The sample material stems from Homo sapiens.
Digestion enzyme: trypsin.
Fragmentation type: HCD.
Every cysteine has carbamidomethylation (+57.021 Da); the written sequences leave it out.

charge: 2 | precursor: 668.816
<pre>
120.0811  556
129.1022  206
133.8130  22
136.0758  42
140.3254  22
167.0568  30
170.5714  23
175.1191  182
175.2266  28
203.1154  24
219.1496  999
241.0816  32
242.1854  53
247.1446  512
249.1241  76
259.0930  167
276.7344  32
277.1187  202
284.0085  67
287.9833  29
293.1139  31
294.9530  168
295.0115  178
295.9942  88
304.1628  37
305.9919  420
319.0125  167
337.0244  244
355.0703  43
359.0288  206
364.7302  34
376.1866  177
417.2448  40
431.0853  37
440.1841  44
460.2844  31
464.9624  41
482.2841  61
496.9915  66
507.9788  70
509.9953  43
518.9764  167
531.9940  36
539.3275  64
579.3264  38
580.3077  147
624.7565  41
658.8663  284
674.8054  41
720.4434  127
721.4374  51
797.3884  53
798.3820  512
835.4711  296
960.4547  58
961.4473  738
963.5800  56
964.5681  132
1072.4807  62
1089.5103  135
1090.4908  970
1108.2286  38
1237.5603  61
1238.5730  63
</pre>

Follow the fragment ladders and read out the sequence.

Since the precursor at m/z 668.816 has charge 2+, its neutral mass is 1335.617 Da.

Here is the y series, read from the C-terminus and starting from water plus a proton (19.018):
y1 175.1191: +156.1013 = R
y2 304.1628: +129.0437 = possibly E
y3 417.2448: +113.0820 = L/I
y4 580.3077: +163.0629 = Y
y6 798.3820: +218.0743 = a gap (could be A + M(+15.99), or M + S, in either order)
y7 961.4473: +163.0653 = Y
y8 1090.4908: +129.0435 = E
y9 1237.5603: +147.0695 = F
Going from the last y ion to the whole peptide (MH+): 99.06 = V

b fragments, read from the N-terminus, starting with one proton (1.007):
b2 247.1446: +246.1373 = a gap (could be F + V, in either order)
b3 376.1866: +129.0420 = E

These singly charged ions give only part of the sequence: VFEY(218.0743 Da)YL(129.0437 Da)R. L stands for leucine or isoleucine, which have the same mass.

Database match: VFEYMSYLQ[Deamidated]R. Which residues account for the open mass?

218.0743 = MS (calculated 218.073)
129.0437 = Q[Deamidated] (calculated 129.043)
Total: 1335.617 Da calculated, 1335.617 Da from the precursor.

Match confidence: almost certain, 99%
Labelled peaks:
imm F 120.08
imm Y 136.08
y1 175.12
a2 219.15
b2 247.14
internal FE-28 249.12
internal FE 277.12
internal EY 293.11
y2 304.16
b3 376.19
y3 417.24
internal FEY 440.18
y4 580.31
y6 798.38
y7 961.45
y8-18 1072.48
y8 1090.49
y9 1237.56
y9 iso1 1238.57